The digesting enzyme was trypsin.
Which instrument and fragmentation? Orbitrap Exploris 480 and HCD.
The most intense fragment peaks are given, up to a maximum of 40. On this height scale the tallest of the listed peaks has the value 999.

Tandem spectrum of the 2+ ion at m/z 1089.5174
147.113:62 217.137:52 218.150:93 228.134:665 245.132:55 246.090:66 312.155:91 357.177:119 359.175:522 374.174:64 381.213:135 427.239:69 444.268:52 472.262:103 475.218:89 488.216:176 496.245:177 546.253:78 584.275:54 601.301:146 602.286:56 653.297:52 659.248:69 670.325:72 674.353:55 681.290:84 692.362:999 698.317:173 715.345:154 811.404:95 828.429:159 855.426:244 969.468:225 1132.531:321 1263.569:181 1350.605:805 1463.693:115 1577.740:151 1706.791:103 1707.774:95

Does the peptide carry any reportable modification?
No modification to report.

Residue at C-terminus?
K, that is, lysine.

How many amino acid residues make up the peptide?
Length: 18 residues.

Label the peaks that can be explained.
y1 at 147.11, y2 at 218.15, y3 at 381.21, y4 at 496.25, y6 at 692.36, y7 at 855.43, y8 at 969.47, y9 at 1132.53, y10 at 1263.57, y11 at 1350.61, y12 at 1463.69, y13 at 1577.74, b2 at 228.13, b3 at 359.18, b4 at 472.26, b5 at 601.30, b6 at 715.35, b7 at 828.43, y6-H2O at 674.35, b5-NH3 at 584.28, b6-NH3 at 698.32, b7-NH3 at 811.40, a4 at 444.27, int(ML-CO) at 217.14, int(ML) at 245.13, int(NM) at 246.09, int(PVD) at 312.16, int(LEN) at 357.18, int(MLE) at 374.17, int(YPVD) at 475.22, int(NMLE) at 488.22, int(PVDYA) at 546.25

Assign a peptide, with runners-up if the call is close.
LNMLENISMYNYPVDYAK
Certainty: 0.99
Could also be: none close